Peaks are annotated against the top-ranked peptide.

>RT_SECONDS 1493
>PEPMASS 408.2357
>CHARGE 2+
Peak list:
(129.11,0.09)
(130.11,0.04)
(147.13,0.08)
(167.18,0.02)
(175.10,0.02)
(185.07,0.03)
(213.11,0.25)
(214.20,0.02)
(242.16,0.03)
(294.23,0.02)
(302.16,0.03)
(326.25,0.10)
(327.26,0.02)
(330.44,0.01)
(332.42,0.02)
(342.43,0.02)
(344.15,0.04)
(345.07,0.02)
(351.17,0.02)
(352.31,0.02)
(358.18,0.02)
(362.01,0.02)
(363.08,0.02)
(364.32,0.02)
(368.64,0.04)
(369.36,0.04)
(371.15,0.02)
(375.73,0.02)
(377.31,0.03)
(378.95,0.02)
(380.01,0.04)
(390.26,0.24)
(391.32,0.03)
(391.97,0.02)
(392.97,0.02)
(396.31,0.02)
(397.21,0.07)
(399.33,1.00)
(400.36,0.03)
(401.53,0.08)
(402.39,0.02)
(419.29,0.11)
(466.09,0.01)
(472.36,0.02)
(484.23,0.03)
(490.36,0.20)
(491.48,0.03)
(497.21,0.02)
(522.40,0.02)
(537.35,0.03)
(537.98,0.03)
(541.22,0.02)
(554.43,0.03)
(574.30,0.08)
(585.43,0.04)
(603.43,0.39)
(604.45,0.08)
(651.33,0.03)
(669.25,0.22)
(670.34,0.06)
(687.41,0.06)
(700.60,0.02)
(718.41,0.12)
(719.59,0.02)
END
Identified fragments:
147.13 → y1
419.29 → y4
490.36 → y5
603.43 → y6
718.41 → y7
213.11 → b2
326.25 → b3
397.21 → b4
484.23 → b5
669.25 → b7
129.11 → y1-H2O
585.43 → y6-H2O
651.33 → b7-H2O
185.07 → a2
399.33 → p-H2O++
491.48 → y5 M+1
604.45 → y6 M+1
670.34 → b7 M+1
719.59 → y7 M+1
Possible identities: {"PDLASGKK": 0.99}
Elemental formula: C35H62N10O12 | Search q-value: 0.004 | Taxon: Butyrivibrio fibrisolvens | Specificity: one end was not made by the enzyme

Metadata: Recorded for this sample: medium: YCFA medium. Protein cleavage by trypsin. Frag. method: CID. MS2 resolution: low (0.5 m/z tolerance).